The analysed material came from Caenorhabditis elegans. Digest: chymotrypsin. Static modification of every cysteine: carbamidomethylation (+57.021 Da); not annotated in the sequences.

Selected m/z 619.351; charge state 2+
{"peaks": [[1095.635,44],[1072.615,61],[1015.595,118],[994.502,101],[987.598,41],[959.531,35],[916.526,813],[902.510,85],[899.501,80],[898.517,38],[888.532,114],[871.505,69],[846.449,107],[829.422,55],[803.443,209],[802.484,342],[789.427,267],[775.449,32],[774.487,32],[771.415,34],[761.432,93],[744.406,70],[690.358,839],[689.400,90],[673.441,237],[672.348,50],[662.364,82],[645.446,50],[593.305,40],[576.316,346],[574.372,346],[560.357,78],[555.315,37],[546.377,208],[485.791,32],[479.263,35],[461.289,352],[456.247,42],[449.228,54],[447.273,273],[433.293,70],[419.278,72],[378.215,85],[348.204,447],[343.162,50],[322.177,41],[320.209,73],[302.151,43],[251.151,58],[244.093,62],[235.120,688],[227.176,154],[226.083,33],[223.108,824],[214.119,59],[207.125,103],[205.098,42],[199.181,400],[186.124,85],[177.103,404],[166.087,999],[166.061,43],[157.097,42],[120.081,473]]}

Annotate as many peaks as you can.
166.087 y1 +F; 223.108 y2 +G; 322.177 y3 +V; 227.176 b2 +LL; 461.289 b4 +PH; 574.372 b5 +I; 673.441 b6 +V; 802.484 b7 +E; 916.526 b8 +N; 1015.595 b9 +V; 1072.615 b10 +G; 205.098 y2-H2O; 449.228 y8-NH3²⁺; 994.502 y9-NH3; 898.517 b8-H2O; 899.501 b8-NH3; 199.181 a2; 433.293 a4; 546.377 a5; 645.446 a6; 774.487 a7; 888.532 a8; 987.598 a9; 157.097 internal-VG; 186.124 internal-NV-CO; 207.125 internal-PH-CO; 214.119 internal-NV; 226.083 internal-EN-H2O; 235.120 internal-PH; 244.093 internal-EN; 251.151 internal-HI; 343.162 internal-VEN; 348.204 internal-LPH; 447.273 internal-PHIV; 456.247 internal-IVEN; 479.263 internal-HIVE; 576.316 internal-PHIVE; 690.358 internal-PHIVEN; 120.081 F immonium

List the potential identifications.
LLPHIVENVGF
Match probability: 99%

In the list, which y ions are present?
y1, y2 and y3.

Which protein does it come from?
Large ribosomal subunit protein uL10 (rplp-0, Q93572), residues 78 to 88.